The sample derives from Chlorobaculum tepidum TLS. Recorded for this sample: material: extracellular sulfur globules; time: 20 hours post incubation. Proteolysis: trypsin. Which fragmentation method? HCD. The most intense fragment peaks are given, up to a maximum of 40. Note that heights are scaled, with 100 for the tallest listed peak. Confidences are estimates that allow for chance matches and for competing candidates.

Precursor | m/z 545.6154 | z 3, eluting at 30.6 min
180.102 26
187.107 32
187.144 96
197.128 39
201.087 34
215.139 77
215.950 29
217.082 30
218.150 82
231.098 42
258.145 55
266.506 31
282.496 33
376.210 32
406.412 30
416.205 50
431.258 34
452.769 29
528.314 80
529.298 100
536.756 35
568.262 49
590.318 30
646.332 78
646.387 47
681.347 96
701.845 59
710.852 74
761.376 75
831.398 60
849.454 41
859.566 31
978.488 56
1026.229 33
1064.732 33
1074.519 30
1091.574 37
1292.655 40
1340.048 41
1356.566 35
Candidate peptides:
1. LTEAEIEKMKEDAK	secure, 99%
Mods: none | Calculated mass: 1633.8233 Da | Precursor mass error: +0.7 ppm | Intensity explained: 38% | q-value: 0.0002 | From protein: Chaperone protein DnaK (dnaK, Q8KEP3) | Location: 500-513 | Protein's organism: Chlorobaculum tepidum
Marked peaks: a2 (187.144), b2-H2O (197.128), b2 (215.139), y2 (218.150), y5 (590.318), y11(2+) (646.332), y12-H2O(2+) (701.845), y12(2+) (710.852), y13(2+) (761.376), y7 (849.454), y8 (978.488), y9 (1091.574)